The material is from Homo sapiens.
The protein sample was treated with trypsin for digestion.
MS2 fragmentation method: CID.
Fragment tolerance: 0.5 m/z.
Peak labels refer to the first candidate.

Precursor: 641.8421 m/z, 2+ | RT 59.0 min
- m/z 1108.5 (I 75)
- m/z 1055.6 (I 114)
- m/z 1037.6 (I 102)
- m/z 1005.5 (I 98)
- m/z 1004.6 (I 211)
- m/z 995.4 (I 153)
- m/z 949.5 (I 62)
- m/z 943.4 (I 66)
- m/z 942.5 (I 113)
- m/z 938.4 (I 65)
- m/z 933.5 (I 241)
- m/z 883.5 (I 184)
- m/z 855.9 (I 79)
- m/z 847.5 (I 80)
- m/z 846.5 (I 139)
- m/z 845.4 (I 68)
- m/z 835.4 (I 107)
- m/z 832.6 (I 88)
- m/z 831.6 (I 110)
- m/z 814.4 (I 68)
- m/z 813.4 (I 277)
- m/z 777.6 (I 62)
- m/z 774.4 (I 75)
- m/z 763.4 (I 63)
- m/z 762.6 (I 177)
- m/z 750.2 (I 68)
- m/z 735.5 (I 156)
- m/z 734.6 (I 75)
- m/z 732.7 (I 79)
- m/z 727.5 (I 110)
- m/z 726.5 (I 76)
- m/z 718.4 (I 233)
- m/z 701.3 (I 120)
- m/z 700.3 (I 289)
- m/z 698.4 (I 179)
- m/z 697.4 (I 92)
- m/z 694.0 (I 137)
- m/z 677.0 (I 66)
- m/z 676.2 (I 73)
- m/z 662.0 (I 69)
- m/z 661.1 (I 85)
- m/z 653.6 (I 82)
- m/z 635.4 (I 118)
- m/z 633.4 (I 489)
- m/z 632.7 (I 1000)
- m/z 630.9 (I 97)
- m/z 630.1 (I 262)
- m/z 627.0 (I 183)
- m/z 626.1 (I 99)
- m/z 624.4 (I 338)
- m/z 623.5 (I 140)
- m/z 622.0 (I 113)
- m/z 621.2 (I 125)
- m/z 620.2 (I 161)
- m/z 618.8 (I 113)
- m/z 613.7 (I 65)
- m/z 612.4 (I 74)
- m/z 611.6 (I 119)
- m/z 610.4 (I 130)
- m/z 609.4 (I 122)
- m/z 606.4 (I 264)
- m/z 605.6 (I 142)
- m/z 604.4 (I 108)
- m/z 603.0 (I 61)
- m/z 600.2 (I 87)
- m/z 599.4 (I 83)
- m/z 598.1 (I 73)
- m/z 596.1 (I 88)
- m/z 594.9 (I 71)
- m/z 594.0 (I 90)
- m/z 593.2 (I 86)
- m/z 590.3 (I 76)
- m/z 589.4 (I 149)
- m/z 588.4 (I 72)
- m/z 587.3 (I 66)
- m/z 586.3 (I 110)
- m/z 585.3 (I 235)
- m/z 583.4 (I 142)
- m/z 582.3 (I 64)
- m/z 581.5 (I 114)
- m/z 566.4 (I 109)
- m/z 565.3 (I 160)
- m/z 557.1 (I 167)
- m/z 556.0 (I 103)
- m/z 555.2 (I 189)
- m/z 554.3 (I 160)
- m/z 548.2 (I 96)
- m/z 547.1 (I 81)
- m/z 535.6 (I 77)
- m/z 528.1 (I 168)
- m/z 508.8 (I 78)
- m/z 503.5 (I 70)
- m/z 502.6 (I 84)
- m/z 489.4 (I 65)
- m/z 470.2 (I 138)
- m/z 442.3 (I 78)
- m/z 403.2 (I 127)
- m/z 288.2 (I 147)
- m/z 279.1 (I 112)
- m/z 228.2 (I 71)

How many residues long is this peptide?
A total of 11 residues.

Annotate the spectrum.
y5 at 585.3; y6 +D at 700.3; y7 +I at 813.4; y8 +E at 942.5; y9 +L at 1055.6; b2 +LN at 228.2; b4 +LE at 470.2; b5 +I at 583.4; b6 +D at 698.4; b10 at 1108.5; b5-H2O at 565.3; a4 at 442.3; prec-H2O^2 at 632.7; y5 iso1 at 586.3; y6 iso1 at 701.3; y7 iso1 at 814.4; y8 iso1 at 943.4

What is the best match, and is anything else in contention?
LNLEIDPNAQR (0.99)